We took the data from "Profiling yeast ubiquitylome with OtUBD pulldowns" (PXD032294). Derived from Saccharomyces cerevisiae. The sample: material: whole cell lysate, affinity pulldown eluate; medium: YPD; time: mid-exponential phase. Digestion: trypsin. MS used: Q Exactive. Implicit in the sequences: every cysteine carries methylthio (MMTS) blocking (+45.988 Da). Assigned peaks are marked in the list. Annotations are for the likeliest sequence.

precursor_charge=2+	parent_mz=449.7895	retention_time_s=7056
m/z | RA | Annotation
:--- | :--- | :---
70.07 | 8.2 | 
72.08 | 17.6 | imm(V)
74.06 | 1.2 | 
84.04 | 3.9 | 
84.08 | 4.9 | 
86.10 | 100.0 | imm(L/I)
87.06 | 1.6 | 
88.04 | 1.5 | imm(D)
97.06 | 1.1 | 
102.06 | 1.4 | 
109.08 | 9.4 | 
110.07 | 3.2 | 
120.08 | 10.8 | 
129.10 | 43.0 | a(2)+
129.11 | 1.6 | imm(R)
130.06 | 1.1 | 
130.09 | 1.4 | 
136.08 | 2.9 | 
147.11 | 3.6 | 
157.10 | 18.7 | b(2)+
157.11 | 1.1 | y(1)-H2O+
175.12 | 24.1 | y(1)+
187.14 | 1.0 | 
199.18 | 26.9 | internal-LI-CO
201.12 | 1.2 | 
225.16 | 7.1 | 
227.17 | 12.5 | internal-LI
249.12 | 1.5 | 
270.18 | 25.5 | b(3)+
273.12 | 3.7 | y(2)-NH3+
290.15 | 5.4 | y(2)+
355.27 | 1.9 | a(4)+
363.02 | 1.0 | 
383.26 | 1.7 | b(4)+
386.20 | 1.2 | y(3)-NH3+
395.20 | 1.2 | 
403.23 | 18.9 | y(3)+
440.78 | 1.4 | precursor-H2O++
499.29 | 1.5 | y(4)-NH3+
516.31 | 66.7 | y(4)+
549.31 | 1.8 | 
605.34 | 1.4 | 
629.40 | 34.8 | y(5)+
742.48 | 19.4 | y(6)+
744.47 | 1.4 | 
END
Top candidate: GVLIILDR
Probability: 99%
Modified residues: none
Molecular formula: C41H75N11O11
Calculated mass: 897.5648 Da
Intensity explained: 86%
Bonds covered: 6 of 7
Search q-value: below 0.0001